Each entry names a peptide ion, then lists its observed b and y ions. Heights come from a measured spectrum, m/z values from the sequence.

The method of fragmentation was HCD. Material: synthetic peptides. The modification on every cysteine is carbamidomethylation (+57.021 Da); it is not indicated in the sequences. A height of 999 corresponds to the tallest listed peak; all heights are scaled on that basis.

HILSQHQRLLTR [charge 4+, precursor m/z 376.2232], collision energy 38
175.119 999 y1
251.150 477 b2
276.167 136 y2
308.523 45 y7+++
329.722 68 y5++
364.234 91 b3
389.251 136 y3
393.751 295 y6++
451.266 45 b4
462.280 204 y7++
502.335 136 y4
526.310 68 y8++
569.826 136 y9++
626.368 136 y10++

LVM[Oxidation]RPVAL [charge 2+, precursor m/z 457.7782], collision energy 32
132.102 300 y1
203.139 190 y2
213.160 210 b2
258.652 50 b4++
307.178 60 b5++
356.712 70 b6++
360.195 20 b3
392.231 20 b7++
399.260 60 y4
401.236 50 y7++
516.296 90 b4
555.361 200 y5
613.349 30 b5
702.397 999 y6
712.417 170 b6
783.455 180 b7
801.465 300 y7

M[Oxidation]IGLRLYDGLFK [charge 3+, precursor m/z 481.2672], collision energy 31
147.113 370 y1
261.127 40 b2
294.181 360 y2
318.148 20 b3
407.265 20 y3
464.287 250 y4
506.285 80 y8++
518.268 10 b9++
562.827 60 y9++
579.314 100 y5
587.333 10 b5
591.338 999 y10++
647.880 190 y11++
742.377 40 y6
855.461 30 y7
1011.562 160 y8
1148.613 30 b10

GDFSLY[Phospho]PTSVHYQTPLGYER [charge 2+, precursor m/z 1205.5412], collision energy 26
175.119 160 y1
304.162 100 y2
407.156 90 b4
520.240 130 b5
524.246 80 y4
734.383 969 y6
763.270 589 b6
824.410 829 y14++
835.431 569 y7
945.925 659 y15++
963.489 440 y8
1002.467 160 y16++
1045.983 350 y17++
1119.517 999 y18++
1126.553 470 y9
1263.612 769 y10
1284.530 150 b11
1447.593 120 b12
1575.652 110 b13
1647.812 899 y14

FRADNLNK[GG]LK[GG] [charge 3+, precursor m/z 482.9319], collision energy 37
245.624 10 b4++
261.156 480 y1
302.646 30 b5++
304.177 70 b2
359.188 20 b6++
374.240 310 y2
490.241 500 b4
537.278 50 b8++
572.309 10 y8++
604.284 999 b5
616.378 130 y3
717.368 140 b6
730.421 20 y4
831.411 150 b7
1073.549 10 b8

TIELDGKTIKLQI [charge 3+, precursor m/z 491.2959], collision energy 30
132.102 172 y1
215.139 482 b2
260.160 103 y2
344.182 34 b3
450.797 103 y8++
501.340 103 y4
508.311 138 y9++
564.853 172 y10++
614.424 34 y5
629.374 999 y11++
685.916 138 y12++
715.471 103 y6
757.409 69 b7
900.588 34 y8
1015.615 69 y9

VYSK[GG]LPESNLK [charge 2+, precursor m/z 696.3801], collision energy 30
147.113 50 y1
260.197 20 y2
263.139 130 b2
350.171 30 b3
374.240 20 y3
461.272 90 y4
521.798 40 y8++
565.314 200 y9++
590.314 30 y5
592.309 40 b4
646.846 120 y10++
687.367 999 y6
705.393 100 b5
800.451 390 y7
1042.589 80 y8
1129.621 290 y9
1292.684 10 y10

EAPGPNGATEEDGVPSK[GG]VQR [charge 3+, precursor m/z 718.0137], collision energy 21
201.087 105 b2
414.738 999 y6++
793.892 105 y14++
828.469 894 y6
899.440 158 y16++
927.951 105 y17++
976.477 526 y18++
1225.497 105 b13
1324.565 53 b14

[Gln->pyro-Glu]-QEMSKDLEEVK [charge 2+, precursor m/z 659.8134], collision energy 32
147.113 999 y1
241.082 90 b2
246.181 649 y2
372.122 120 b3
375.224 210 y3
430.740 50 y7++
459.154 60 b4
472.705 40 b8++
474.256 240 y8++
504.266 150 y4
539.776 170 y9++
587.249 50 b5
617.350 220 y5
702.276 390 b6
732.377 440 y6
815.360 210 b7
860.472 180 y7
944.403 180 b8
947.504 230 y8
1073.446 360 b9
1172.514 150 b10

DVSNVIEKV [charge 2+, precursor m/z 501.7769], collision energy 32
118.086 55 y1
215.103 527 b2
246.181 472 y2
302.135 55 b3
375.224 305 y3
416.178 111 b4
488.308 389 y4
515.246 166 b5
587.376 166 y5
701.419 166 y6
788.451 999 y7

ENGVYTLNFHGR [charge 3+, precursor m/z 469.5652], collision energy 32
175.119 79 y1
185.103 45 y3++
232.140 284 y2
244.093 68 b2
258.638 57 y4++
301.114 79 b3
315.659 227 y5++
369.199 465 y3
372.201 420 y6++
400.183 11 b4
422.725 545 y7++
504.257 624 y8++
516.268 477 y4
553.791 23 y9++
582.301 57 y10++
630.311 999 y5
639.323 23 y11++
743.395 636 y6
844.442 375 y7
1007.506 136 y8

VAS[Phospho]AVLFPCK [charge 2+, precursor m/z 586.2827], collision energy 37
147.113 90 y1
171.113 90 b2
307.143 170 y2
338.111 70 b3
404.196 999 y3
409.148 20 b4
551.265 270 y4
664.349 160 y5
763.417 60 y6
834.454 20 y7

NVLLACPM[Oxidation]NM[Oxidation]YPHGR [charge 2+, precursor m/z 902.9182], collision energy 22
214.119 120 b2
232.140 80 y2
327.203 500 b3
440.287 290 b4
466.252 410 y4
511.324 290 b5
671.354 330 b6
739.820 519 y12++
796.363 529 y13++
1134.482 999 y9
1294.513 609 y10
1339.584 150 b11
1365.550 589 y11
1478.634 100 y12

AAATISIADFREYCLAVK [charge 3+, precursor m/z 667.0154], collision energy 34
143.081 809 b2
147.113 470 y1
214.119 270 b3
246.181 360 y2
315.166 190 b4
317.218 190 y3
428.250 20 b5
430.302 60 y4
519.774 10 y8++
590.333 50 y5
593.308 559 y9++
650.821 60 y10++
686.340 170 y11++
742.882 210 y12++
753.396 30 y6
786.398 999 y13++
842.940 390 y14++
882.439 30 y7
893.464 260 y15++
928.982 240 y16++
1185.609 90 y9
1300.635 50 y10
1371.673 100 y11
1484.757 30 y12
1571.789 50 y13